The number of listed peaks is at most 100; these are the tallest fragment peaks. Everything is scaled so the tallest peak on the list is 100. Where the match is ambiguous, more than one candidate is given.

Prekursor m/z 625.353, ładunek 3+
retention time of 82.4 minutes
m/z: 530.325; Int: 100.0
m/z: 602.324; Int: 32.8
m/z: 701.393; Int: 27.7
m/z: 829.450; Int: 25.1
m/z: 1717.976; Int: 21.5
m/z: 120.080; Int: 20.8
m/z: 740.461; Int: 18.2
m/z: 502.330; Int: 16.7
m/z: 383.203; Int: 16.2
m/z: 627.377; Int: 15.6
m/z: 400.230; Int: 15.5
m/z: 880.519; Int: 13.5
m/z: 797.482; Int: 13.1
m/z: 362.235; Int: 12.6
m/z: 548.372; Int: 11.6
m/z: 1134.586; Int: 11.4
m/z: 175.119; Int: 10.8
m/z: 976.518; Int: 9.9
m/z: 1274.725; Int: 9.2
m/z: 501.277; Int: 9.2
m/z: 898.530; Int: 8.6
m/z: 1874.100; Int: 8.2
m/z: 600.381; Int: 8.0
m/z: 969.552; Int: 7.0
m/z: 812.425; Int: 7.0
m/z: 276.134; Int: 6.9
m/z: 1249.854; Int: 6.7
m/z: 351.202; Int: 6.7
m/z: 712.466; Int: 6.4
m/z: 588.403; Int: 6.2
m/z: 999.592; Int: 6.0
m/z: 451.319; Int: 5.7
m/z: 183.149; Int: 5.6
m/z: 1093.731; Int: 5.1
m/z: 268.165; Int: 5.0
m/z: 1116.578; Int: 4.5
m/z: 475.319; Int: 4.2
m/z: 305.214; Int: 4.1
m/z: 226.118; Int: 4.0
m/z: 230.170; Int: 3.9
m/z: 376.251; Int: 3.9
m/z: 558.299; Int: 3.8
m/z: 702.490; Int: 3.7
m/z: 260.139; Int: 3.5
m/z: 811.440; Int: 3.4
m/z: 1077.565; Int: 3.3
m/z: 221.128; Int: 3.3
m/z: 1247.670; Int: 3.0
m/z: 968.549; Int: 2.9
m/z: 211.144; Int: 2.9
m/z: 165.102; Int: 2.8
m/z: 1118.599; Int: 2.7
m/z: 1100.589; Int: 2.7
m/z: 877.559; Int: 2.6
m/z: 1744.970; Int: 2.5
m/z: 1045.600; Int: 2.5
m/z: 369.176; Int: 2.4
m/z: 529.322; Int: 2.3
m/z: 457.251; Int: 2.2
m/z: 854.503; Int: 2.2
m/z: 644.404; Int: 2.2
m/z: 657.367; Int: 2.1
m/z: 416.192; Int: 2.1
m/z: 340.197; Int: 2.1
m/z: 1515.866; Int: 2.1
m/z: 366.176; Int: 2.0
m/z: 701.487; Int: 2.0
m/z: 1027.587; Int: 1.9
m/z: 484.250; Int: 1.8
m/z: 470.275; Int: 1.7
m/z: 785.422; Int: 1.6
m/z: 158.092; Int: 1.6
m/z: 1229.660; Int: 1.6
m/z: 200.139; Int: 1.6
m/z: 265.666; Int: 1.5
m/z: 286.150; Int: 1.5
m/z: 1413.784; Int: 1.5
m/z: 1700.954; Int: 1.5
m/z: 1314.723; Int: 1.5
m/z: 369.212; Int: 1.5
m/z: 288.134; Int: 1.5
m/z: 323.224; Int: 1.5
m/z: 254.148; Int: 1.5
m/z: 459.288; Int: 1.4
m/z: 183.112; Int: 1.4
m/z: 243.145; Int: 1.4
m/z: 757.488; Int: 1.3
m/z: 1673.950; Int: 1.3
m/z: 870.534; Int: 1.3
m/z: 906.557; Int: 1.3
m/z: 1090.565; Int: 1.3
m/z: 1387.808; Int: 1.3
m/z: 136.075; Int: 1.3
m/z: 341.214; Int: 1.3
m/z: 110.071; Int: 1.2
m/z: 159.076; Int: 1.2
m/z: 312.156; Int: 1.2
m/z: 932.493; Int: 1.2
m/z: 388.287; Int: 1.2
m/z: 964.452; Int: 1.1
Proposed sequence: [TMTpro]-GPAPLGTFQVTTPQR - 99%
Mods: a TMTpro tag on the N-terminus
Explained intensity: 70%
Bond coverage: 13 of 14
Protein: Delta(14)-sterol reductase LBR (Lbr, Q3U9G9)
Taxon: Mus musculus
Observed mass: 1873.037 Da
Order not shown by the fragments: P13-Q14
Peak assignments: 175.119 -> y1; 400.230 -> y3; 501.277 -> y4; 602.324 -> y5; 701.393 -> y6; 351.202 -> y6^2; 829.450 -> y7; 976.518 -> y8; 1077.565 -> y9; 1134.586 -> y10; 1247.670 -> y11; 362.235 -> b1; 459.288 -> b2; 530.325 -> b3; 627.377 -> b4; 740.461 -> b5; 797.482 -> b6; 898.530 -> b7; 1045.600 -> b8; 158.092 -> y1-NH3; 286.150 -> y2-NH3; 383.203 -> y3-NH3; 484.250 -> y4-NH3; 811.440 -> y7-H2O; 812.425 -> y7-NH3; 1116.578 -> y10-H2O; 1229.660 -> y11-H2O; 880.519 -> b7-H2O; 1027.587 -> b8-H2O; 502.330 -> a3; 712.466 -> a5; 870.534 -> a7; 159.076 -> internal GT; 183.149 -> internal PL-CO; 211.144 -> internal PL; 226.118 -> internal PQ; 268.165 -> internal PLG; 276.134 -> internal FQ; 369.212 -> internal PLGT; 120.080 -> imm(F); 305.214 -> cleaved tag

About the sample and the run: The sample originates from Mus musculus. The proteins were cleaved with trypsin. Recorded on Orbitrap Fusion Lumos.